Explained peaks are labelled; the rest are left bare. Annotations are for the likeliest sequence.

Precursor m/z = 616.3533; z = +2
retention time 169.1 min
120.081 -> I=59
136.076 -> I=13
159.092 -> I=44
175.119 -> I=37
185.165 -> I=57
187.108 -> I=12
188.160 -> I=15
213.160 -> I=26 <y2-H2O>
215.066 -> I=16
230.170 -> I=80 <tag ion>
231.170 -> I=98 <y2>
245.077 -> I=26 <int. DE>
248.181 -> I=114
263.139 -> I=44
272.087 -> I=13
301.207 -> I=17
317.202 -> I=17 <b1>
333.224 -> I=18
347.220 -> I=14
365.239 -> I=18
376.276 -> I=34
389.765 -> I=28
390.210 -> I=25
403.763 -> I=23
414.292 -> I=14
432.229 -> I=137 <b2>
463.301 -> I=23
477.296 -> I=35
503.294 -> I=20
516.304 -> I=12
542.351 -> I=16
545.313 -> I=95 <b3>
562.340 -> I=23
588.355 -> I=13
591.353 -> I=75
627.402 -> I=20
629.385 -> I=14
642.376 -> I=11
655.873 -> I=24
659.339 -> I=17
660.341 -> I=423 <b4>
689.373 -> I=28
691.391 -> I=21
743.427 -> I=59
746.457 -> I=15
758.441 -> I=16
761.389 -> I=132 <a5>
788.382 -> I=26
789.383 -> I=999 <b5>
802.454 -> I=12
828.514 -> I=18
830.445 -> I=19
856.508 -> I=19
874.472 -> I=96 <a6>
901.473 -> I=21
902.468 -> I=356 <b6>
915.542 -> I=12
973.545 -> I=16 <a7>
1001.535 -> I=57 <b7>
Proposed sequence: [+229.1629]-SDIDEIVLV - 0.99
Chemical formula: C52[13C]4H95N10[15N]O19
Calculated mass: 1230.6910 Da
Error: +0.8 ppm
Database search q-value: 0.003
Protein: Endoplasmic reticulum chaperone BiP (HSPA5, P11021)
Cleavage: one end was not made by the enzyme
Order not shown by the fragments: L8-V9

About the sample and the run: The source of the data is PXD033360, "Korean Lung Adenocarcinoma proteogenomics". The origin of the sample is Homo sapiens. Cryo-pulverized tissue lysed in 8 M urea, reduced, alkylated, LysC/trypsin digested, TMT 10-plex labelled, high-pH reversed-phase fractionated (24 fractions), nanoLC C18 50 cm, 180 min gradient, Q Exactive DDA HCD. The protease here was trypsin. Acquired on Q Exactive with HCD.